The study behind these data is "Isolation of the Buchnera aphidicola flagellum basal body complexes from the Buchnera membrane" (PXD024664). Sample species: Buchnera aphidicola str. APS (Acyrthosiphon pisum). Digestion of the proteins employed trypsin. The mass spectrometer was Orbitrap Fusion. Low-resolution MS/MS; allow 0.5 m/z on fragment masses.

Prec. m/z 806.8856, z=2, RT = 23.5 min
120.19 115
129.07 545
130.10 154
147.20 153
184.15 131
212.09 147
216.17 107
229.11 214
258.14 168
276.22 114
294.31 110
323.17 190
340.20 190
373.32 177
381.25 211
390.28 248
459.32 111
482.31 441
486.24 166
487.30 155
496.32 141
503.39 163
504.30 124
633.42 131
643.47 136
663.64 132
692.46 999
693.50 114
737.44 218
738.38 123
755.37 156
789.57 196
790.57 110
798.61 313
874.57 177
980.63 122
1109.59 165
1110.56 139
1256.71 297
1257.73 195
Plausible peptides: {"NNKFENESFLNEK": "99%"}
Chemical formula: C70H105N19O25
Theoretical neutral mass: 1611.7529 Da
Precursor error: +2.3 ppm
Share of listed intensity explained: 53%
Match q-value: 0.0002
Protein match: Translation initiation factor IF-2 (infB, P57458)
Protein positions: 95-107
Measured neutral mass: 1611.757 Da
Order not shown by the fragments: N6-E7
Assigned peaks:
imm(F): 120.19
y1-18: 129.07
y1: 147.20
b2-17: 212.09
b2: 229.11
y2-18: 258.14
y2: 276.22
b3-17: 340.20
y3-17: 373.32
y3: 390.28
b8^2+: 482.31
b4-18 or y4-17: 486.24
y4: 503.39
b4: 504.30
b5 or y5-17: 633.42
y6: 737.44
y6 13C: 738.38
y8: 980.63
y9: 1109.59
y10: 1256.71
y10 13C: 1257.73